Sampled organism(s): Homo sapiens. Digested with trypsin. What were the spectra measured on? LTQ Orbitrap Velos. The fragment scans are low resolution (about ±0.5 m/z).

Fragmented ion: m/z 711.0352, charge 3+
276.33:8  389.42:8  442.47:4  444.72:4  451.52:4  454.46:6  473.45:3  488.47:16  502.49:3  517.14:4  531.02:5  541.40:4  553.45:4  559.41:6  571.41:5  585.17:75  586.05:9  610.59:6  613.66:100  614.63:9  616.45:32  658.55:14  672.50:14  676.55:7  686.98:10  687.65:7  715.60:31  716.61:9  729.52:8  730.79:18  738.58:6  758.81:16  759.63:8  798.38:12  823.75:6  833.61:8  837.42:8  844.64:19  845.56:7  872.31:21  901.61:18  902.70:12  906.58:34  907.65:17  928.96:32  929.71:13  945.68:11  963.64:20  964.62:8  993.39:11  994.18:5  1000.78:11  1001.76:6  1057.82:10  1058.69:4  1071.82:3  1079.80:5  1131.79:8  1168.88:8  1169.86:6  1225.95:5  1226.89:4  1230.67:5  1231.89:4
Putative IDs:
1. VQDSEISFPAGVE(+57.02)VQVLEK | fair
Neutral mass: 2130.084 Da
Fragment annotation:
276.33:8(y2)  389.42:8(y3)  442.47:4(?)  444.72:4(?)  451.52:4(y7 2+)  454.46:6(?)  473.45:3(?)  488.47:16(y4)  502.49:3(b9 2+)  517.14:4(?)  531.02:5(?)  541.40:4(b5-H2O)  553.45:4(?)  559.41:6(b5)  571.41:5(?)  585.17:75(?)  586.05:9(?)  610.59:6(?)  613.66:100(y11 2+)  614.63:9(?)  616.45:32(y5)  658.55:14(?)  672.50:14(b6)  676.55:7(?)  686.98:10(y12 2+)  687.65:7(?)  715.60:31(y6)  716.61:9(y6 iso1)  729.52:8(?)  730.79:18(y13 2+)  738.58:6(?)  758.81:16(b14 2+)  759.63:8(?)  798.38:12(?)  823.75:6(?)  833.61:8(?)  837.42:8(?)  844.64:19(?)  845.56:7(?)  872.31:21(b16 2+)  901.61:18(y7)  902.70:12(y7 iso1)  906.58:34(b8)  907.65:17(b8 iso1)  928.96:32(b17 2+)  929.71:13(?)  945.68:11(?)  963.64:20(?)  964.62:8(?)  993.39:11(b18 2+)  994.18:5(?)  1000.78:11(y8)  1001.76:6(y8 iso1)  1057.82:10(y9)  1058.69:4(y9 iso1)  1071.82:3(?)  1079.80:5(?)  1131.79:8(b11)  1168.88:8(?)  1169.86:6(?)  1225.95:5(y11)  1226.89:4(y11 iso1)  1230.67:5(b12)  1231.89:4(?)